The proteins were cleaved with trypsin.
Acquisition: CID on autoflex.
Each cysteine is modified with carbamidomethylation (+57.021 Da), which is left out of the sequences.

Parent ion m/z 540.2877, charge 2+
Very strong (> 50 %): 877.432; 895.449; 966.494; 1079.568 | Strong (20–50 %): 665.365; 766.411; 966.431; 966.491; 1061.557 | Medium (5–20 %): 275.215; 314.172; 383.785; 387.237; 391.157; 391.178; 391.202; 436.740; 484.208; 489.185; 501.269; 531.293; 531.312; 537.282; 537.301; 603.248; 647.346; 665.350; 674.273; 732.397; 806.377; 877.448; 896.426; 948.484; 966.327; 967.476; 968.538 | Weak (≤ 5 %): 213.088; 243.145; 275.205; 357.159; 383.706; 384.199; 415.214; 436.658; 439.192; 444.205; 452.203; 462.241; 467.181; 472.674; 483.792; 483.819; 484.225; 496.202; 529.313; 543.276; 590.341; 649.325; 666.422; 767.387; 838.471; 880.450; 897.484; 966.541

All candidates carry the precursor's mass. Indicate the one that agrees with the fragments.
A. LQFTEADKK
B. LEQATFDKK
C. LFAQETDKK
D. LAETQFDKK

Choice D, LAETQFDKK. Matched b and y ions stand at 2 for A, 4 for B, 2 for C and 10 for D.

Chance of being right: 99%
Peak labels: 275.205 = y2, 314.172 = b3, 383.706 = y6²⁺, 415.214 = b4, 531.293 = precursor-H2O²⁺, 537.301 = y4, 543.276 = b5, 647.346 = y5-H2O, 665.365 = y5, 766.411 = y6, 877.448 = y7-H2O, 895.449 = y7, 948.484 = y8-H2O, 966.491 = y8, 1079.568 = precursor